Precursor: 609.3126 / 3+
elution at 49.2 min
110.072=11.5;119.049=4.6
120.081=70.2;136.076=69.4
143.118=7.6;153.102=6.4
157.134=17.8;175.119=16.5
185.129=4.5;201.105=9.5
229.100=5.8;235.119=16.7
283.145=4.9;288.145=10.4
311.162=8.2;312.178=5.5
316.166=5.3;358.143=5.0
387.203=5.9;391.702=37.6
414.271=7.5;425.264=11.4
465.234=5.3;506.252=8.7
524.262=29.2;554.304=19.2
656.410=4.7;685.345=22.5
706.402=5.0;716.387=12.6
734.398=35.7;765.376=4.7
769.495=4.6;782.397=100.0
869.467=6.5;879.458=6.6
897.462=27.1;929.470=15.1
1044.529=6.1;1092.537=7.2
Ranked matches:
* HPAFAPLYFPMELHR | confident, 99%
Modifications: none | Theoretical neutral mass: 1824.9134 Da | Mass error: +1.4 ppm | Source protein: Heme oxygenase 2 (HMOX2, P30519) | Position in protein: 91-105 | Measured neutral mass: 1824.916 Da | Stretches of unproven order: H1-P2, A3-A5
Ions assigned:
110.072	immonium H
120.081	immonium F
136.076	immonium Y
175.119	y1
201.105	int. PM-CO
229.100	int. PM
235.119	b2
288.145	b3-H2O
311.162	b6++
312.178	y2
316.166	int. PAF
358.143	int. PME
387.203	int. PAFA
391.702	y6++
425.264	y3
465.234	y7++
506.252	b5-H2O
524.262	b5
554.304	y4
685.345	y5
706.402	a7
716.387	b7-H2O
734.398	b7
765.376	y6-NH3
782.397	y6
869.467	a8
879.458	b8-H2O
897.462	b8
929.470	y7
1044.529	b9
1092.537	y8

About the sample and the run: Species: Homo sapiens. Fragmentation mode: HCD.